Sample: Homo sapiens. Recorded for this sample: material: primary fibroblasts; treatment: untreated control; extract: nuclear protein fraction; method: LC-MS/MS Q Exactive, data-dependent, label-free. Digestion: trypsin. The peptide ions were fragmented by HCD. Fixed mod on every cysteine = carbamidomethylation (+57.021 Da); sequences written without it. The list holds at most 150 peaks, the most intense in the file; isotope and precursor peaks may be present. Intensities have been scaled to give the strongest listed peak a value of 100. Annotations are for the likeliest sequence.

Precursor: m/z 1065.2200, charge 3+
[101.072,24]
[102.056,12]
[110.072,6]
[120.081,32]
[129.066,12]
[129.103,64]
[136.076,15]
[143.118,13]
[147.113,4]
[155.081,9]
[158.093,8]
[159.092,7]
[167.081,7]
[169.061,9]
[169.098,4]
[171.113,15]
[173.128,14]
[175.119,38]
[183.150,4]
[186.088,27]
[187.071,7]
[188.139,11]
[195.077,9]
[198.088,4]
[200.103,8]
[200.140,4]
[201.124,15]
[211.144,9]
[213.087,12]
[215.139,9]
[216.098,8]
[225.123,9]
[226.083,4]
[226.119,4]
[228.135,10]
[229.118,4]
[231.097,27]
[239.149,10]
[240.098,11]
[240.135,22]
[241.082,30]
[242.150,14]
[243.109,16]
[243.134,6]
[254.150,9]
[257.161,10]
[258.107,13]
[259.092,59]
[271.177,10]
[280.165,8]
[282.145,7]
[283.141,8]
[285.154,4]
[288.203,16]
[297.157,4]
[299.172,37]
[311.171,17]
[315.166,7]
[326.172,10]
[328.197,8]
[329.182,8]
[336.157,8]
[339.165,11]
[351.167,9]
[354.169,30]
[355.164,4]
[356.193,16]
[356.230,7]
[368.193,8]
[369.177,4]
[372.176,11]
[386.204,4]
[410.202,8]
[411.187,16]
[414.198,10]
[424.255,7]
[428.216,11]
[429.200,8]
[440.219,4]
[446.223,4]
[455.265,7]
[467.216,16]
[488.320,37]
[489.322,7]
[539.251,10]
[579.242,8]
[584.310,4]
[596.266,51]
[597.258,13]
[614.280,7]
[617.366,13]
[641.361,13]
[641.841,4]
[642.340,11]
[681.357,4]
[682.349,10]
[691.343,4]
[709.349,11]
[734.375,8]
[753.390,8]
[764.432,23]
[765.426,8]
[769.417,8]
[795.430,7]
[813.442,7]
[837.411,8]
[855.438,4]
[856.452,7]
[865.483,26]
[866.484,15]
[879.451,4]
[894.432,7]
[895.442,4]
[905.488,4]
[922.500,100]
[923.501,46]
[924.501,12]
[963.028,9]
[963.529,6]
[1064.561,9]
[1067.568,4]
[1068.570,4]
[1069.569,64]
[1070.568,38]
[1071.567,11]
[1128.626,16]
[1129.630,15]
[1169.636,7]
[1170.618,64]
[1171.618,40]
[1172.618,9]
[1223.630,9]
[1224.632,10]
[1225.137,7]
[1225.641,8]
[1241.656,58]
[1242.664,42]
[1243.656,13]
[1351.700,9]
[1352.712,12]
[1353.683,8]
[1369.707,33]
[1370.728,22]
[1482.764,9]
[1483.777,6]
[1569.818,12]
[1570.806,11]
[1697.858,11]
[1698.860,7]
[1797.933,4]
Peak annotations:
175.119 y(1) +R
288.203 y(2) +L
488.320 y(4) +SI
617.366 y(5) +E
764.432 y(6) +F
865.483 y(7) +T
922.500 y(8) +G
1069.569 y(9) +F
1170.618 y(10) +T
1241.656 y(11) +A
1369.707 y(12) +Q
1569.818 y(14) +SL
963.028 y(17)++ +KVQ
1169.636 y(21)++
259.092 b(2) +EE
372.176 b(3) +L
429.200 b(4) +G
614.280 b(6) +QG
158.093 y(1)-NH3
271.177 y(2)-NH3
1224.632 y(11)-NH3
1351.700 y(12)-H2O
241.082 b(2)-H2O
354.169 b(3)-H2O
411.187 b(4)-H2O
539.251 b(5)-H2O
596.266 b(6)-H2O
597.258 b(6)-NH3
709.349 b(7)-H2O
837.411 b(8)-H2O
894.432 b(9)-H2O
102.056 a(1)
231.097 a(2)
143.118 int LG-CO
171.113 int LG
173.128 int SL-CO
186.088 int GQ
198.088 int QS-H2O
200.103 int QA
200.140 int VQ-CO
201.124 int SL
215.139 int EL-CO
216.098 int QS
225.123 int EL-H2O
228.135 int VQ
229.118 int VE
240.098 int EQ-H2O
242.150 int LQ
243.109 int GQG
243.134 int EL
257.161 int QK
258.107 int EQ
285.154 int QGV
297.157 int VQS-H2O
299.172 int LGQ
311.171 int QSL-H2O
315.166 int VQS
329.182 int QSL
356.193 int LGQG
356.230 int QKV
368.193 int EQK-H2O
386.204 int EQK
414.198 int QGVE
428.216 int ELGQ
101.072 immonium Q
120.081 immonium F
489.322 y(4) isotope
866.484 y(7) isotope
895.442 b(9)-H2O isotope
923.501 y(8) isotope
924.501 y(8) 2nd isotope
963.529 y(17)++ isotope
1070.568 y(9) isotope
1071.567 y(9) 2nd isotope
1171.618 y(10) isotope
1172.618 y(10) 2nd isotope
1225.641 y(11)-NH3 isotope
1242.664 y(11) isotope
1352.712 y(12)-H2O isotope
Proposed sequence: EELGQGLQGVEQKVQSLQATFGTFESILR with an M+1 precursor
Assignment confidence: 0.45
Alternatives: EELGQGLQGVEQ[+0.9840]KVQSLQATFGTFESILR, 0.35; something unlisted, 0.20
Precursor neutral mass: 3192.638 Da (M+1 peak)